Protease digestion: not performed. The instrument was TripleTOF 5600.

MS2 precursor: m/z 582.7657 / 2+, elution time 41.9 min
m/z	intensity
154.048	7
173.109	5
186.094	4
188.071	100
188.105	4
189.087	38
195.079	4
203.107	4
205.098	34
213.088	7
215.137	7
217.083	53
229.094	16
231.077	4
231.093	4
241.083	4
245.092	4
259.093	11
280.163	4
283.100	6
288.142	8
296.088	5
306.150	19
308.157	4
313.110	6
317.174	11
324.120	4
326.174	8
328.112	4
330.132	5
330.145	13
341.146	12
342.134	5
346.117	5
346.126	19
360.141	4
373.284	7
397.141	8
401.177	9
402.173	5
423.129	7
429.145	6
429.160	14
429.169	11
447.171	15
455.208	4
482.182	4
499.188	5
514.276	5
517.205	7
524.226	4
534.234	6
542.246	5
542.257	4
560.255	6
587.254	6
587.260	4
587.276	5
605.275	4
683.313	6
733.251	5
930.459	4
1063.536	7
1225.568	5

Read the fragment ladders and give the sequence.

Taking the precursor at m/z 582.7657 with its charge of 2+, we get a neutral mass of 1163.517 Da.

y ions read from the C-terminal end; the starting point is water plus a proton (19.018):
y1 205.098: +186.080 = W
y2 306.150: +101.052 = T
y4 534.234: +228.084 = a gap (could be M + P, or N + N, in either order)
y5 605.275: +71.041 = A
Beyond the last y ion, up to the whole peptide (MH+): 559.25 = an unread stretch

b ladder (N-terminus first), start = proton (1.007):
b2 217.083: +216.076 = a gap (could be C + L/I, or D + T, or E + S, in either order)
b3 346.126: +129.043 = E
b4 447.171: +101.045 = T
b5 560.255: +113.084 = L/I

Reading, N- to C-terminus: {216.076}ETLA{228.084}TW (unresolved stretches are given as masses). Mass does not tell L from I, so L stands for either.

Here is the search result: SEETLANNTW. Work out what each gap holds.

SE accounts for the 216.076 gap (calc. 216.075).
NN accounts for the 228.084 gap (calc. 228.086).
Whole peptide: calculated 1163.509 Da, measured 1163.517.

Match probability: 0.99
Identified fragments: 189.087: a2, 205.098: y1, 217.083: b2, 306.150: y2, 328.112: b3-18, 330.145: NNT internal, 342.134: EET-18 internal, 346.126: b3, 360.141: EET internal, 401.177: ANNT internal, 402.173: y3-18, 429.160: b4-18, 447.171: b4, 517.205: y4-17, 534.234: y4, 542.246: b5-18, 560.255: b5, 587.260: y5-18, 605.275: y5